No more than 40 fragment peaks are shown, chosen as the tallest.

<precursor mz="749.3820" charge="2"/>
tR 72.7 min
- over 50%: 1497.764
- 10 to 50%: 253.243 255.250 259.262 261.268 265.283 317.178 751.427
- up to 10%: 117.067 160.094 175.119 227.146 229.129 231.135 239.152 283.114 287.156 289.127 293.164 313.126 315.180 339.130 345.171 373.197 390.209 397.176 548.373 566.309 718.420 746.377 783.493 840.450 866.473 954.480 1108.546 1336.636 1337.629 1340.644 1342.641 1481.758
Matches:
#1 (tmtpro)-SSSWLQDGSAR | 90%
Mods: a TMTpro tag on the N-terminus
Backbone bonds with an ion: 4 of 10
Protein's organism: Cricetulus griseus
Order taken from the database: S1-S3, L5-D7, G8-A10
Assigned peaks: [(175.119, "y1"), (229.129, "y2-NH3"), (315.180, "y3-H2O"), (390.209, "y4"), (566.309, "b3"), (746.377, "y7"), (1497.764, "prec")]

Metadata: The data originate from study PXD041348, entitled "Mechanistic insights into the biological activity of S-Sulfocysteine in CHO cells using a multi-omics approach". Sample from Cricetulus griseus. Conditions of this sample: run type: fraction series; strain: CHO-K1 GS; material: cells; extract: tryptic peptides, high pH reversed-phase fraction; fraction: fraction 3. Digestion of the proteins employed trypsin. The instrument was timsTOF Pro.